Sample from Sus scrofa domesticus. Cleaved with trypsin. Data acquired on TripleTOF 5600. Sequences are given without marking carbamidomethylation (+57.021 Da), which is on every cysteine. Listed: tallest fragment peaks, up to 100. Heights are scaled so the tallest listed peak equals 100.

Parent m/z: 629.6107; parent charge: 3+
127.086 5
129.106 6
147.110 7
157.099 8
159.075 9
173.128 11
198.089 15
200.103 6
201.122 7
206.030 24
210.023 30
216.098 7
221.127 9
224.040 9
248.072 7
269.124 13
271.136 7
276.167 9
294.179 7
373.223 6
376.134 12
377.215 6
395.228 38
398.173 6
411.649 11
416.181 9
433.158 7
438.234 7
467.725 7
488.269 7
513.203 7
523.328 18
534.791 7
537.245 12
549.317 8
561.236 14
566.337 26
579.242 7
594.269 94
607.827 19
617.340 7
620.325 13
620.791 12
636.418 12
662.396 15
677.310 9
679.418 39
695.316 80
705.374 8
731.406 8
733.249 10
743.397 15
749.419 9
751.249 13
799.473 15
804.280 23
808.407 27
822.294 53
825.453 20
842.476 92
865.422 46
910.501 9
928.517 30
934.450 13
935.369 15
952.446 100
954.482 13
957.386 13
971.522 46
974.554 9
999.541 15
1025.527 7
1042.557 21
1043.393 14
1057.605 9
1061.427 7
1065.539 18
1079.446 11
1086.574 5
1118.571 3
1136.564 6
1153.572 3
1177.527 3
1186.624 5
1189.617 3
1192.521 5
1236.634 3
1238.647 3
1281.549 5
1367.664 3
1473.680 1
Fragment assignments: y2 +TR 276.167; y3 +T 377.215; y4 +C 537.245; y4(2+) 269.124; y5 +G 594.269; y6 +T 695.316; y7 +L 808.407; y8 +G 865.422; y9 +S 952.446; y10 +L 1065.539; y11 +A 1136.564; y13 +CA 1367.664; b2 +SC 248.072; b3 +Q 376.134; b4 +G 433.158; b7 +SCA 751.249; b8 +A 822.294; b9 +L 935.369; b12 +SGL 1192.521; y6-18 677.310; y9-18 934.450; y9-18(2+) 467.725; y11-18 1118.571; y12-18 1189.617; b7-18 733.249; b8-18 804.280; b11-18 1061.427; internal-TG 159.075
First choice: SCQGSCAALSGLTGCTTR (0.99)
Molecular formula: C71H123N25O29S3
Calculated monoisotopic mass: 1885.8081 Da
Intensity explained: 42%
Bonds covered: 14 of 17
Measured neutral mass: 1885.810 Da
Order not fixed by the main ion series: S1-C2, C6-A7, T17-R18